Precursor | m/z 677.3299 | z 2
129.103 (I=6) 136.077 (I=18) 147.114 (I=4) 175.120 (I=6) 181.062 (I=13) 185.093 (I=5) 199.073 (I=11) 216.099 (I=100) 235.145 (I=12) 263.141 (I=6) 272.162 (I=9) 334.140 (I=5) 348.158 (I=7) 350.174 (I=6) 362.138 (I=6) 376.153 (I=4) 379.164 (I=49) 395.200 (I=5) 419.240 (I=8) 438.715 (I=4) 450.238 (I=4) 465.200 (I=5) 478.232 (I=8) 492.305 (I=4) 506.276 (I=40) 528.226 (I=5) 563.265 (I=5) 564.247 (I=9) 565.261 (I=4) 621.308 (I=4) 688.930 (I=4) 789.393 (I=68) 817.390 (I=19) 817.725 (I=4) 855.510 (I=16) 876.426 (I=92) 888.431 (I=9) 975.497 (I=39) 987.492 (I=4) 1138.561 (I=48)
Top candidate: SQYVSPADSPFR
Conf.: 0.99
Next best: none found
Modified residues: none | Chemical formula: C60H88N16O20 | Theoretical neutral mass: 1352.6361 Da | Mass error: +6.8 ppm | Explained intensity: 81% | Protein: Transferrin receptor protein 2 (TFR2, Q9UP52) | Species: Homo sapiens | Stretches of unproven order: S1-Q2, P6-A7, P10-F11
Labelled peaks:
m/z 136.077: imm. Y
m/z 175.120: y1
m/z 185.093: int. SP
m/z 199.073: b2-NH3
m/z 216.099: b2
m/z 235.145: int. YV-CO
m/z 263.141: int. YV
m/z 350.174: int. YVS
m/z 362.138: b3-NH3
m/z 379.164: b3
m/z 395.200: y7^2
m/z 419.240: y3
m/z 438.715: y8^2
m/z 450.238: a4
m/z 478.232: b4
m/z 506.276: y4
m/z 565.261: b5
m/z 621.308: y5
m/z 789.393: y7
m/z 876.426: y8
m/z 975.497: y9
m/z 1138.561: y10

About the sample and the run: The origin of the sample is Homo sapiens. Fragmentation was carried out by HCD.